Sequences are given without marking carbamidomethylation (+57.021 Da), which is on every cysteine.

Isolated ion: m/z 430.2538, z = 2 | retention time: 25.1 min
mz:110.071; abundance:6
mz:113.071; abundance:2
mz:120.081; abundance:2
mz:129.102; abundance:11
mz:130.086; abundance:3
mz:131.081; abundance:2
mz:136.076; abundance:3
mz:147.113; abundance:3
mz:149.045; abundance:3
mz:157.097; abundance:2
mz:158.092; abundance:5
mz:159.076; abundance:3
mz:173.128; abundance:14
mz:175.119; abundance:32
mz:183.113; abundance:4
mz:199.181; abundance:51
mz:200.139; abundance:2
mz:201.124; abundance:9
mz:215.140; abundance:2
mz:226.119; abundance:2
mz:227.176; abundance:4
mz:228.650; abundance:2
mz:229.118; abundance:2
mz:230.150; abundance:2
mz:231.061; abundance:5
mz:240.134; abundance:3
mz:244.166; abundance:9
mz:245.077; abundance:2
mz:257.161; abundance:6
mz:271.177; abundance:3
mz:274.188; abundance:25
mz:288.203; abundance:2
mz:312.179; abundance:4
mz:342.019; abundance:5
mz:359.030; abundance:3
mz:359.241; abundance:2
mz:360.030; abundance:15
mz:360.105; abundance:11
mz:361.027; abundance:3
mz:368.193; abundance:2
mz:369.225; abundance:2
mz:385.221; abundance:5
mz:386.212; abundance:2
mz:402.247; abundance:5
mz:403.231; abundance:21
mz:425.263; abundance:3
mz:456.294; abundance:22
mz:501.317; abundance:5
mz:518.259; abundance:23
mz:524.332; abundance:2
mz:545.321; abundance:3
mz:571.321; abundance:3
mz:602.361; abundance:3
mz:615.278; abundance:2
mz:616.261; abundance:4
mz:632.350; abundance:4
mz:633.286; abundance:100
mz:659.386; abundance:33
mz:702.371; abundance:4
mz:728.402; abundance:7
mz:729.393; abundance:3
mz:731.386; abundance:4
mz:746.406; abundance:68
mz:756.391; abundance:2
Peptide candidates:
1. ISGTVNIR: 99%
Modified residues: none
Formula: C36H66N12O12
Calculated monoisotopic mass: 858.4923 Da
Precursor error: +0.9 ppm
Share of listed intensity explained: 22%
Bonds covered: 6 of 7
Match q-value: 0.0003
Species: Homo sapiens
Neutral mass: 858.493 Da
Order not fixed by the main ion series: I1-S2
Labelled peaks: 175.12 y1, 288.20 y2, 402.25 y3, 501.32 y4, 602.36 y5, 659.39 y6, 201.12 b2, 158.09 y1-NH3, 271.18 y2-NH3, 385.22 y3-NH3, 728.40 y7-H2O, 729.39 y7-NH3, 183.11 b2-H2O, 240.13 b3-H2O, 173.13 a2, 230.15 a3

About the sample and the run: The sample material stems from Homo sapiens. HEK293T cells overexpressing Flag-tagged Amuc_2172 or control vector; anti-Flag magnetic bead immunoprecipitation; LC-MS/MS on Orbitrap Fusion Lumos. The sample: strain: HEK293T; material: cells; genotype: control vector; treatment: control (empty vector); extract: anti-Flag immunoprecipitation. Proteolysis was carried out with trypsin. These are HCD spectra acquired on Orbitrap Fusion Lumos.